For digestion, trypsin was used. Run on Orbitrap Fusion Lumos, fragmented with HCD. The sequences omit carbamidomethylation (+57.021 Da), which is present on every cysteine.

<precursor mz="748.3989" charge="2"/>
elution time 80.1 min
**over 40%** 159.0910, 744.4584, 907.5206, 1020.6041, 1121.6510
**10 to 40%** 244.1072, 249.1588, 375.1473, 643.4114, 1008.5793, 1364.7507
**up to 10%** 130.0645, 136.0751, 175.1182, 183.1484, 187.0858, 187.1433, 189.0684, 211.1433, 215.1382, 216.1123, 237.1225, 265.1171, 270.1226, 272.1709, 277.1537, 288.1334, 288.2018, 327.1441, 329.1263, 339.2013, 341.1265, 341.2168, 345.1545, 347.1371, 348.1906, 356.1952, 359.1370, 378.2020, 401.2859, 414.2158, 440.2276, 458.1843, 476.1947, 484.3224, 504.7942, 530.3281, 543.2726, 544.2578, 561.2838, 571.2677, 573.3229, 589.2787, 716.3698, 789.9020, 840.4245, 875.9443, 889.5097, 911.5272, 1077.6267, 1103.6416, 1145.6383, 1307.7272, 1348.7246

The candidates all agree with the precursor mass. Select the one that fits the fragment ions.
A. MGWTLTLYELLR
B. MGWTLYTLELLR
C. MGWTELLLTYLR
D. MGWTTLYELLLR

Pick B, MGWTLYTLELLR.

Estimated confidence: confident
Fragment annotation: immonium Y = 136.0751; immonium W = 159.0910; y1 = 175.1182; int TL-CO = 187.1433; b2 = 189.0684; int TL = 215.1382; int GW-CO = 216.1123; int YT-CO = 237.1225; int GW = 244.1072; int LY-CO = 249.1588; int YT = 265.1171; int WT-H2O = 270.1226; int LY = 277.1537; int WT = 288.1334; y2 = 288.2018; int GWT-H2O = 327.1441; int GWT = 345.1545; b3 = 375.1473; int TLY = 378.2020; y3 = 401.2859; b4-H2O = 458.1843; b4 = 476.1947; y4 = 530.3281; a5 = 561.2838; b5-H2O = 571.2677; b5 = 589.2787; y5 = 643.4114; y6 = 744.4584; y7-H2O = 889.5097; y7 = 907.5206; y8 = 1020.6041; y9-H2O = 1103.6416; y9 = 1121.6510; y10 = 1307.7272; y11 = 1364.7507